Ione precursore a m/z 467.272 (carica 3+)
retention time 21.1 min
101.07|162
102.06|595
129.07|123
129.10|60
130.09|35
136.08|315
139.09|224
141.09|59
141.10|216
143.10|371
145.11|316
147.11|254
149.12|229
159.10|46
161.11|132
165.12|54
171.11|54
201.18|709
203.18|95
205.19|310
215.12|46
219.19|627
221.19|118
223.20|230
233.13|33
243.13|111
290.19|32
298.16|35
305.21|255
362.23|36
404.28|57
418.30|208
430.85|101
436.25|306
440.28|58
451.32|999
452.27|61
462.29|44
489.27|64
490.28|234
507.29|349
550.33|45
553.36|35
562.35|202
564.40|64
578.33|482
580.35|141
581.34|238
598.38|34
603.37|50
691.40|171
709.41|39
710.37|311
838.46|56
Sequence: (+304.21)-MAALEEK(+304.21)
Match probability: 99%
Other possibilities: none in contention
Modified residues: an iTRAQ 8-plex tag on the N-terminus and an iTRAQ 8-plex tag on K7
Chemical formula: C47[13C]14H106N14[15N]2O18S
Explained intensity: 36%
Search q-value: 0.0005
Precursor neutral mass: 1398.794 Da
Stretches of unproven order: none
Labelled peaks: 102.06 -> E immonium; 305.21 -> whole tag; 436.25 -> b(1)+; 451.32 -> y(1)+; 489.27 -> b(2)-H2O+; 507.29 -> b(2)+; 550.33 -> a(3)+; 562.35 -> y(2)-H2O+; 578.33 -> b(3)+; 580.35 -> y(2)+; 691.40 -> b(4)+; 709.41 -> y(3)+

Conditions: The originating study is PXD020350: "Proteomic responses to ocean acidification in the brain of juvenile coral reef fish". Origin (species): Acanthochromis polyacanthus. The sample: material: whole brain; time: juvenile, 5 weeks old; extract: protein, tryptic peptides, SCX fractionated; mixed channels: control and elevated CO2 (short-term, long-term, inter-generational) for sensitive and tolerant parental phenotypes. Enzyme used for proteolysis: trypsin. Mass spectrometer: Q Exactive HF.